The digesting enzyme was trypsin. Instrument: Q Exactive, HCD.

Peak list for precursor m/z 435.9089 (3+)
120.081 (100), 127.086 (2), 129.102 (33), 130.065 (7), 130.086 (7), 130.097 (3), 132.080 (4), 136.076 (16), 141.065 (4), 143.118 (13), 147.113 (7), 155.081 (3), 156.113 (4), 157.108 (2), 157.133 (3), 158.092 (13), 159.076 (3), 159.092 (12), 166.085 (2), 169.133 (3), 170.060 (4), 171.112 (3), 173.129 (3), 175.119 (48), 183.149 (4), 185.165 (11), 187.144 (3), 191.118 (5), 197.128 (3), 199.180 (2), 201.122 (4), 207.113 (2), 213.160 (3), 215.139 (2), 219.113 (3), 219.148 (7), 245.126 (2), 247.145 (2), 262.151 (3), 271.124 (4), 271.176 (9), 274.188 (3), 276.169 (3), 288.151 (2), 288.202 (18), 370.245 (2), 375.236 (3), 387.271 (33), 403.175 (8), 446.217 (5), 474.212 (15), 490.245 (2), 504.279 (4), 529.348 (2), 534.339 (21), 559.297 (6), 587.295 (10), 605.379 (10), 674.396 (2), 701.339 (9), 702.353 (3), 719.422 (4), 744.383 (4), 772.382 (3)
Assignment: MRDALNAFVIR
Assignment confidence: 0.99
Elemental formula: C57H96N18O15S | Monoisotopic mass: 1304.7023 Da | Error: +1.9 ppm | Explained intensity: 66% | Cleavages seen: 9 of 10 | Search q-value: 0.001 | Precursor neutral mass: 1304.705 Da | Order taken from the database: M1-R2
Peaks accounted for: 120.081 [Imm-F] | 157.108 [y1-H2O] | 158.092 [y1-NH3] | 175.119 [y1] | 185.165 [VI-CO internal] | 191.118 [AF-CO internal] | 213.160 [VI internal] | 219.113 [AF internal] | 219.148 [FV-CO internal] | 247.145 [FV internal] | 271.124 [b2-NH3] | 271.176 [y2-NH3] | 288.151 [b2] | 288.202 [y2] | 370.245 [y3-NH3] | 387.271 [y3] | 403.175 [b3] | 446.217 [a4] | 474.212 [b4] | 534.339 [y4] | 559.297 [a5] | 587.295 [b5] | 605.379 [y5] | 701.339 [b6] | 719.422 [y6] | 744.383 [a7] | 772.382 [b7]